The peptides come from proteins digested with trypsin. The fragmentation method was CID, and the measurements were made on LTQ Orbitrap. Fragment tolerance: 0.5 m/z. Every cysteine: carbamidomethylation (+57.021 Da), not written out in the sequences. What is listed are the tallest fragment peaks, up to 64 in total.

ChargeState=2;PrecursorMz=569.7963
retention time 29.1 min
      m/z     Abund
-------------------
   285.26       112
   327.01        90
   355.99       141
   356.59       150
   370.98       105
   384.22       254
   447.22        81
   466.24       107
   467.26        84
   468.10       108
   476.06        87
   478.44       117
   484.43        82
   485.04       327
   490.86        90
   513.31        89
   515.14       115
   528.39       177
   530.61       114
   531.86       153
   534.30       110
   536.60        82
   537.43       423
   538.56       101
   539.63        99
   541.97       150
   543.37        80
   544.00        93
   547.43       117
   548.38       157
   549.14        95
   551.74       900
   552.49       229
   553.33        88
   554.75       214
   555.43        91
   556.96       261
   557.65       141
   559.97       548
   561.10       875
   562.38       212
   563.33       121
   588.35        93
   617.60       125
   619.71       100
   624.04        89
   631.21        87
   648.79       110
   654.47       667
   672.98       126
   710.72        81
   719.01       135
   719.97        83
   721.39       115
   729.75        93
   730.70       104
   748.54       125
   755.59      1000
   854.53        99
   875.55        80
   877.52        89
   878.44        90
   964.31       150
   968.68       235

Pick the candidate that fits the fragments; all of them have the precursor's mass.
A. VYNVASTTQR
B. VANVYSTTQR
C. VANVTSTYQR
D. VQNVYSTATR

(C)

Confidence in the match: very high, 99%
Labelled peaks:
y6 755.59
p-H2O^2 561.10
y5 654.47
y8^2 or b5 485.04
b4 384.22
b3 or y2-H2O 285.26
y3 466.24
y7 854.53